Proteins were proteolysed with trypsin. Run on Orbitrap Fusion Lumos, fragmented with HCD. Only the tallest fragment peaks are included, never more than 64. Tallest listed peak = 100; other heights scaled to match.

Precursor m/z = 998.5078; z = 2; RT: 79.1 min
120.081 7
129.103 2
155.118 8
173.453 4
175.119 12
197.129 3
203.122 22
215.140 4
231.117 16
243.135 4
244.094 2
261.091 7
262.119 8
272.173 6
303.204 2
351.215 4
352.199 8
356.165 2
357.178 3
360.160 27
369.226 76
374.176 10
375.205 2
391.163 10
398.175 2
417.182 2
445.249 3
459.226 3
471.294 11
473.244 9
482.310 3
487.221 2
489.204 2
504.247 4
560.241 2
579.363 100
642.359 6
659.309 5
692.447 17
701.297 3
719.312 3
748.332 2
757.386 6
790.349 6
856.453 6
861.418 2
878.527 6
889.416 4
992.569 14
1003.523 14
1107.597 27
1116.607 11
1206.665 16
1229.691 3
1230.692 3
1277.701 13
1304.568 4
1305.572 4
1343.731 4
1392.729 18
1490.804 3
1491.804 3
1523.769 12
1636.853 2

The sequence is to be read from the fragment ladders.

Since the precursor at m/z 998.5078 has charge 2+, its neutral mass is 1995.001 Da.

y series from the C-terminal end, starting value H2O + H+ (19.018):
y1 175.119: +156.101 = R
y2 272.173: +97.054 = P
y3 369.226: +97.053 = P
y4 482.310: +113.084 = L/I
y5 579.363: +97.053 = P
y6 692.447: +113.084 = L/I
y7 878.527: +186.080 = W
y8 992.569: +114.042 = N
y9 1107.597: +115.028 = D
y10 1206.665: +99.068 = V
y11 1277.701: +71.036 = A
y12 1392.729: +115.028 = D
y13 1523.769: +131.040 = M
y14 1636.853: +113.084 = L/I
Difference between MH+ and the last y ion: 359.16 = an unresolved gap

The b series goes from the N-terminus, and its starting value is a proton (1.007):
b2 231.117: +230.110 = a gap consistent with E + T, or M + V
b3 360.160: +129.043 = E
b4 473.244: +113.084 = L/I
b6 719.312: +246.068 = a gap consistent with D + M
b7 790.349: +71.037 = A
b8 889.416: +99.067 = V
b? 1304.568: +415.152 = an unresolved gap

These singly charged ions give only part of the sequence: [gap 230.110]ELMDAVDNWLPLPPR. Read L as L or I.

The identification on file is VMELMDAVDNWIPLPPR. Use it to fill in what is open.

The gap of 230.110 is VM, calculated 230.109.
The whole peptide comes to 1994.996 Da, against 1995.001 measured.

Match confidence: 0.99
Fragment annotation:
175.12  y1
272.17  y2
369.23  y3
482.31  y4
579.36  y5
692.45  y6
878.53  y7
992.57  y8
1107.60  y9
1206.67  y10
1277.70  y11
1392.73  y12
1523.77  y13
1636.85  y14
231.12  b2
360.16  b3
473.24  b4
719.31  b6
790.35  b7
889.42  b8
1304.57  b11
351.22  y3-H2O
352.20  y3-NH3
701.30  b6-H2O
203.12  a2
445.25  a4
861.42  a8
215.14  internal-EL-CO
243.14  internal-EL
261.09  internal-ME
356.17  internal-MEL-H2O
374.18  internal-MEL
417.18  internal-MDAV
489.20  internal-ELMD
1305.57  b11+i